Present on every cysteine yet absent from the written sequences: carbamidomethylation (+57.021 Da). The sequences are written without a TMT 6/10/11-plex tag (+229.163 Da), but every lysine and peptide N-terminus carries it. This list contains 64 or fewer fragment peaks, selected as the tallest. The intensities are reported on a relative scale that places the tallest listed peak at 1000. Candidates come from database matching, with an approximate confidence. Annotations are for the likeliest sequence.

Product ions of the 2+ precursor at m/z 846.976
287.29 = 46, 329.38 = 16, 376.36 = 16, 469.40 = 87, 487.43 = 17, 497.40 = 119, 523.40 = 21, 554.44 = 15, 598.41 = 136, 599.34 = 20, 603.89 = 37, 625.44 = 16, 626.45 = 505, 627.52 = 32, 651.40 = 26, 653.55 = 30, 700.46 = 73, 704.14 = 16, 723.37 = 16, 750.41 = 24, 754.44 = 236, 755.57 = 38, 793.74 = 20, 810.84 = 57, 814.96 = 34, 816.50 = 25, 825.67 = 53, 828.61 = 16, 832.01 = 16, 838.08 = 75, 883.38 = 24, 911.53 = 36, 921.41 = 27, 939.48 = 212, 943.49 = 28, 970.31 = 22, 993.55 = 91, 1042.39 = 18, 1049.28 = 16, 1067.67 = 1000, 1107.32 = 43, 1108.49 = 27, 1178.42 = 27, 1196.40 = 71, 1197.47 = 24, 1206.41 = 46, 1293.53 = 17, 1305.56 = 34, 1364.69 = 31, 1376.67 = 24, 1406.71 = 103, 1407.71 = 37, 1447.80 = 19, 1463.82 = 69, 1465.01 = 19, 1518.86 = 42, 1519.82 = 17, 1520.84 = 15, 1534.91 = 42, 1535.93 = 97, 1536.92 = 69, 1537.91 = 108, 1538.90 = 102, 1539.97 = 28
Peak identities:
754.44: y8
883.38: y9
1067.67: y11
1406.71: y14
287.29: b1
497.40: b3
626.45: b4
939.48: b7
1305.56: b11
1376.67: b12
1447.80: b13
1518.86: b14
921.41: b7-H2O
469.40: a3
598.41: a4
911.53: a7
838.08: parent-H2O 2+
627.52: b4 13C
755.57: y8 13C
1407.71: y14 13C
1519.82: b14 13C
Interpretation: GPLEPSEPAVVAAAR - 99%
Molecular formula: C72[13C]4H126N19[15N]O23
Calculated monoisotopic mass: 1691.9409 Da
Explained intensity: 64%
Cleavages seen: 9 of 14
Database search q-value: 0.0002
Protein match: DNA-3-methyladenine glycosylase (MPG, P29372)
Protein positions: 247-261
Measured neutral mass: 1691.937 Da

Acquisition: Material from Homo sapiens was analysed. Conditions of this sample: run type: fraction series; material: hiPSC-derived pancreatic endocrine cells and adult pancreatic islets (mixed in TMT pool); extract: basic pH reversed-phase peptide fraction. Enzyme used for proteolysis: trypsin. Measured on Orbitrap Fusion (CID). Fragment masses are of low resolution, good to about 0.5 m/z.